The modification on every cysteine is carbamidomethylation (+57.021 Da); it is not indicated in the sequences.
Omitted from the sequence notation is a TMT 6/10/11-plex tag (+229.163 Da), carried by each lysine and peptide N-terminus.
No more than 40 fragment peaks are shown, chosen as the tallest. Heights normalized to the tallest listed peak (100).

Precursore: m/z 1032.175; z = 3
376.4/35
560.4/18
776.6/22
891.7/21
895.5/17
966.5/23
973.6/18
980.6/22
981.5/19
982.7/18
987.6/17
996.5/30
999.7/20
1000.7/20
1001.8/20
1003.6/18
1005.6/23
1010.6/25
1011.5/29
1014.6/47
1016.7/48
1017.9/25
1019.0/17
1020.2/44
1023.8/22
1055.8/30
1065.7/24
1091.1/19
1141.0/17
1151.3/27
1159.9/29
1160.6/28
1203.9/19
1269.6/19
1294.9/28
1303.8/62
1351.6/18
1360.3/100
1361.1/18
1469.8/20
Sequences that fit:
1) QFLDCSTTQSDLSLCEGFSEALK: 90%
Chemical formula: C127[13C]8H214N30[15N]2O46S2; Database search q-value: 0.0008; From protein: Coiled-coil-helix-coiled-coil-helix domain-containing protein 10, mitochondrial (CHCHD10, Q8WYQ3); Species: Homo sapiens; Measured neutral mass: 3093.503 Da; Order not fixed by the main ion series: Q1-L12, S13-L14, C15-F18
Peak assignments:
376.4/35 <y1>
560.4/18 <y3>
776.6/22 <y5>
891.7/21 <n/a>
895.5/17 <n/a>
966.5/23 <n/a>
973.6/18 <n/a>
980.6/22 <b6 or y7>
981.5/19 <n/a>
982.7/18 <n/a>
987.6/17 <n/a>
996.5/30 <n/a>
999.7/20 <n/a>
1000.7/20 <n/a>
1001.8/20 <n/a>
1003.6/18 <n/a>
1005.6/23 <n/a>
1010.6/25 <n/a>
1011.5/29 <n/a>
1014.6/47 <n/a>
1016.7/48 <n/a>
1017.9/25 <n/a>
1019.0/17 <n/a>
1020.2/44 <n/a>
1023.8/22 <n/a>
1055.8/30 <n/a>
1065.7/24 <n/a>
1091.1/19 <n/a>
1141.0/17 <n/a>
1151.3/27 <b18-H2O++>
1159.9/29 <n/a>
1160.6/28 <n/a>
1203.9/19 <b19++>
1269.6/19 <y9>
1294.9/28 <n/a>
1303.8/62 <b21++>
1351.6/18 <n/a>
1360.3/100 <b22++>
1361.1/18 <n/a>
1469.8/20 <y11>

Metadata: The sample was sourced from Homo sapiens. Protease used: trypsin. Mass spectrometer Orbitrap Fusion Lumos, fragmentation CID. Fragment masses are of low resolution, good to about 0.5 m/z.